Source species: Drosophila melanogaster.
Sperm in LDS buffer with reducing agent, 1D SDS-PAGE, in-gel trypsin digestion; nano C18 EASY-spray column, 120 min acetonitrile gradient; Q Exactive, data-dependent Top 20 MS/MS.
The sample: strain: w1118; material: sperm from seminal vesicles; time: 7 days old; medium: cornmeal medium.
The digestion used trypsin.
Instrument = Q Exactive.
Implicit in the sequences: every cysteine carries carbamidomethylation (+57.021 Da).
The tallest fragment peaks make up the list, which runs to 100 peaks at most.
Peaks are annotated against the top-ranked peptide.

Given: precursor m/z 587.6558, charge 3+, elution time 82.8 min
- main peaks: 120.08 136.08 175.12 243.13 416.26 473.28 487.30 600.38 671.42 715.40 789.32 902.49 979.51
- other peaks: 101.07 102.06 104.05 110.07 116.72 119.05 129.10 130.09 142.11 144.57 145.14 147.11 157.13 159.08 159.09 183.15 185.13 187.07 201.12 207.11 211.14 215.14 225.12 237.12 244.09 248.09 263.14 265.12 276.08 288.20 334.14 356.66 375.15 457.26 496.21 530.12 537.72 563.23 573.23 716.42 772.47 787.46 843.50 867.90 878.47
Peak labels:
175.12,y1 +R
288.20,y2 +I
416.26,y3 +Q
473.28,y4 +G
715.40,y6 +EL
878.47,y7 +Y
979.51,y8 +T
101.07,immonium Q
102.06,immonium E
136.08,immonium Y
Peptide matches: {"GSTGLGPIVTYELGQIR": 0.90}
Modified residues: none
Precursor mass error: -0.7 ppm
Bond coverage: 7 of 16
Protein: LP24076p (nis, Q9VQ22)
Position in protein: 580-596
Species: Drosophila melanogaster